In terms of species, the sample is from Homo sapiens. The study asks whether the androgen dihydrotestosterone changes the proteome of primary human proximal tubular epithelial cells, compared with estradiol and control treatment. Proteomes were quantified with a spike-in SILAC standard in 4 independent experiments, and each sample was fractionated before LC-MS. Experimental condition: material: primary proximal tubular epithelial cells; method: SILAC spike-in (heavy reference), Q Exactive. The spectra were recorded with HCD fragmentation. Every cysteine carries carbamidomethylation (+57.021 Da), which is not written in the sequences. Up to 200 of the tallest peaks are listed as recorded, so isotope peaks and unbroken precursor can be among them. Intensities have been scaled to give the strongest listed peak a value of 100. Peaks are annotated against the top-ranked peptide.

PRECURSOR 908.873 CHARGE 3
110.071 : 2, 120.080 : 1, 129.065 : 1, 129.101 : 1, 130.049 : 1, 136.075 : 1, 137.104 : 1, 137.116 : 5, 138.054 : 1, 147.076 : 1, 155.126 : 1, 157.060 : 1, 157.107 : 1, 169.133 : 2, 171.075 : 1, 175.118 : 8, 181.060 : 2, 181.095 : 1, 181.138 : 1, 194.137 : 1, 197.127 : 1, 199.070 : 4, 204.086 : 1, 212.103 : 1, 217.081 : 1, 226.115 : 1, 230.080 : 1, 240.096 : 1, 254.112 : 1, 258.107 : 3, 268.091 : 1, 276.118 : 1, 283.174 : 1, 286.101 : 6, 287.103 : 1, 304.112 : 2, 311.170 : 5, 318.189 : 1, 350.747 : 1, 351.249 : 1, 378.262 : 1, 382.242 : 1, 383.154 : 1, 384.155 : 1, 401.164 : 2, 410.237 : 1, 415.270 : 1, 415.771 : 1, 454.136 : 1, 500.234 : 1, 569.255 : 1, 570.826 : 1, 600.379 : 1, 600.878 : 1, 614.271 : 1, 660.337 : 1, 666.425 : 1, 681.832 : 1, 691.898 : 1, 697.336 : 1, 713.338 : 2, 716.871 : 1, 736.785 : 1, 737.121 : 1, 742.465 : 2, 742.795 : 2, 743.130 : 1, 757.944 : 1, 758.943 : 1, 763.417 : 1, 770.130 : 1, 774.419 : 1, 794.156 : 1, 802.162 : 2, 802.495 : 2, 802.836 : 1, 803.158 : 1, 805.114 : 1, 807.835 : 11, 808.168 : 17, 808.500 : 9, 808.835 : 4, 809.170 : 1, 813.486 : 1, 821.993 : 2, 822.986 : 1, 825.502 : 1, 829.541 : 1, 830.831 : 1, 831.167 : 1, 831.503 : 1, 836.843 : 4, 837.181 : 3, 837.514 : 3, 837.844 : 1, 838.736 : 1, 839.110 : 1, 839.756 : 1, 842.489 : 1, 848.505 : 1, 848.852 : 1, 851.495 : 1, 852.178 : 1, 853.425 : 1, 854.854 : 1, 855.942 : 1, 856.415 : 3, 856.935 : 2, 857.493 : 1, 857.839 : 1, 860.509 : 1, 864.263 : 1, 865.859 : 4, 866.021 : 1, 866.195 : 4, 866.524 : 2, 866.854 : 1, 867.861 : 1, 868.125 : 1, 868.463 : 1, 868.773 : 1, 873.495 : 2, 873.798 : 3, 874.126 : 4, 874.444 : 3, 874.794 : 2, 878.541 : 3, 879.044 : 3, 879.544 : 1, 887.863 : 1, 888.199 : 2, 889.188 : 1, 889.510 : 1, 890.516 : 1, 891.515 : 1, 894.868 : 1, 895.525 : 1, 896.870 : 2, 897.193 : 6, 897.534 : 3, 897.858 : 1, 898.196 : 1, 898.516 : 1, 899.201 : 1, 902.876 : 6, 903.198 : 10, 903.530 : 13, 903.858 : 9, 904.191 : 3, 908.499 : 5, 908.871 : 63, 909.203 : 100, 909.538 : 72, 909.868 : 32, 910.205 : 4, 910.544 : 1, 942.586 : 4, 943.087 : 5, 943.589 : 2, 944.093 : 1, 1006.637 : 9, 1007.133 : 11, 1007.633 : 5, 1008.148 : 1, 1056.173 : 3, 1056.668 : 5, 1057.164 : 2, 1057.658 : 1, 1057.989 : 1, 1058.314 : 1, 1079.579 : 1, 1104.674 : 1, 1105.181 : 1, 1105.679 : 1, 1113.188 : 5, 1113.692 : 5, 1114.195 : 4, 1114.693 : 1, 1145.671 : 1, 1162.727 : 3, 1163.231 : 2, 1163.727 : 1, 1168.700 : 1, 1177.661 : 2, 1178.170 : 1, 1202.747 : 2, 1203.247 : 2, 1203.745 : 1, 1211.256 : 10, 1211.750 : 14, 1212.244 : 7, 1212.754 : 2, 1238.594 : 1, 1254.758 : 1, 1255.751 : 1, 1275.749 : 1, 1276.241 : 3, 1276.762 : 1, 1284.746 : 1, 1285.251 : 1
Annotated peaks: 175.118 y1 +R, 350.747 y5++, 829.541 y6 +E, 415.270 y6++, 600.379 y9++ +LKE, 757.944 y12++ +VSE, 821.993 y13++ +K, 878.541 y14++ +L, 942.586 y15++ +K, 1006.637 y16++ +K, 1056.173 y17++ +V, 1113.188 y18++ +N, 1162.727 y19++ +V, 1211.256 y20++ +P, 807.835 y20+++, 1254.758 y21++ +S, 836.843 y21+++, 865.859 y22+++ +S, 130.049 b1 +(+42.01)-S, 217.081 b2 +S, 304.112 b3 +S, 401.164 b4 +P, 500.234 b5 +V, 614.271 b6 +N, 713.338 b7 +V, 763.417 b14++, 1275.749 b22++, 157.107 y1-H2O, 813.486 y13-NH3++, 1104.674 y18-NH3++, 1202.747 y20-NH3++, 199.070 b2-H2O, 286.101 b3-H2O, 383.154 b4-H2O, 276.118 a3, 902.876 p-H2O+++, 903.198 p-NH3+++, 908.871 p+++, 169.133 internal-PV-CO, 197.127 internal-PV, 311.170 internal-PVN, 410.237 internal-PVNV, 666.425 internal-PVNVKK, 287.103 b3-H2O M+1, 384.155 b4-H2O M+1, 415.771 y6++ M+1, 600.878 y9++ M+1, 808.168 y20+++ M+1, 808.500 y20+++ M+2, 808.835 y20+++ M+3, 837.181 y21+++ M+1, 837.514 y21+++ M+2, 837.844 y21+++ M+3, 866.195 y22+++ M+1, 866.524 y22+++ M+2, 866.854 y22+++ M+3, 879.044 y14++ M+1, 879.544 y14++ M+2, 903.530 p-NH3+++ M+1, 903.858 p-NH3+++ M+2, 904.191 p-NH3+++ M+3, 909.203 p+++ M+1, 909.538 p+++ M+2, 909.868 p+++ M+3, 943.087 y15++ M+1, 943.589 y15++ M+2, 944.093 y15++ M+3, 1007.133 y16++ M+1, 1007.633 y16++ M+2, 1056.668 y17++ M+1, 1057.164 y17++ M+2, 1057.658 y17++ M+3, 1105.181 y18-NH3++ M+1, 1105.679 y18-NH3++ M+2, 1113.692 y18++ M+1, 1114.195 y18++ M+2, 1114.693 y18++ M+3, 1163.231 y19++ M+1, 1163.727 y19++ M+2, 1203.247 y20-NH3++ M+1, 1203.745 y20-NH3++ M+2, 1211.750 y20++ M+1, 1212.244 y20++ M+2, 1212.754 y20++ M+3, 1276.241 b22++ M+1
Possible peptides:
#1 (+42.01)-SSSPVNVKKLKVSELKEELKKRR 0.99
Modified residues: acetylation on the N-terminus | Formula: C119H214N36O36 | Backbone bonds with an ion: 15 of 22 | From protein: Heterogeneous nuclear ribonucleoprotein U (HNRNPU, Q00839) | Neutral mass: 2723.597 Da | Order not shown by the fragments: V12-E14, L15-E17, L19-R22